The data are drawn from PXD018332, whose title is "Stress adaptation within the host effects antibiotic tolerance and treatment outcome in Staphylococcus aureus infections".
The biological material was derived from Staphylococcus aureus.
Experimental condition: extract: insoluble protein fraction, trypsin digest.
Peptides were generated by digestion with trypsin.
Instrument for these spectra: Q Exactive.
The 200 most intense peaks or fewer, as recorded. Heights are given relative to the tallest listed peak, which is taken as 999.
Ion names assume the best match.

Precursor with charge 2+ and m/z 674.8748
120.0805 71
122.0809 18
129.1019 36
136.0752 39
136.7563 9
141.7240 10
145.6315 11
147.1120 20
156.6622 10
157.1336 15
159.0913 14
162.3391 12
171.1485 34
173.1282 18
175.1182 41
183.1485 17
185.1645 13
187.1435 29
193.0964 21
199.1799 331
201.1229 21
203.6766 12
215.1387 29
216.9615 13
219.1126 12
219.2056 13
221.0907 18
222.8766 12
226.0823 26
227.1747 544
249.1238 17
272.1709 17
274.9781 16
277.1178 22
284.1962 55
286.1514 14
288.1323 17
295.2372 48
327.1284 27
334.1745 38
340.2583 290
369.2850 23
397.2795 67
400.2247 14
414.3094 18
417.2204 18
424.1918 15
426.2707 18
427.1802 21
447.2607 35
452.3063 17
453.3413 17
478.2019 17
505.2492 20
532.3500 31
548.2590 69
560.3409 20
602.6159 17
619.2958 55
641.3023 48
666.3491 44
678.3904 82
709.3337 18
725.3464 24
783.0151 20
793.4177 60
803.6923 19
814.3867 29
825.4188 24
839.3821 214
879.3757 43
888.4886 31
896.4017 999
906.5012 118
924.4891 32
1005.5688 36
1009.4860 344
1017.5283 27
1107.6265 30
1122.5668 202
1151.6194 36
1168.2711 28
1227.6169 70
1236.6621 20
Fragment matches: y1+ at 175.1182 | y3+ at 417.2204 | y4+ at 548.2590 | y5+ at 619.2958 | y7+ at 839.3821 | y8+ at 896.4017 | y9+ at 1009.4860 | y9++ at 505.2492 | y10+ at 1122.5668 | b2+ at 227.1747 | b3+ at 340.2583 | b4+ at 453.3413 | y2-NH3+ at 286.1514 | y8-NH3+ at 879.3757 | a2+ at 199.1799 | int. GY-CO at 193.0964 | int. GY at 221.0907 | int. LIG at 284.1962 | int. IGY at 334.1745 | int. LLIG at 397.2795 | int. LIGY at 447.2607 | immonium Y at 136.0752
Ranking:
#1 ILLIGYGAMNQR, probability 99%
Modifications: none; Error: +1.3 ppm; Intensity explained: 68%; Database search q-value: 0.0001; Source protein: 4-hydroxy-tetrahydrodipicolinate reductase (dapB, P63893); Location: 3-14; Protein's organism: Staphylococcus aureus; Precursor neutral mass: 1347.735 Da; Residues the ladder does not order: Y6-G7, N10-Q11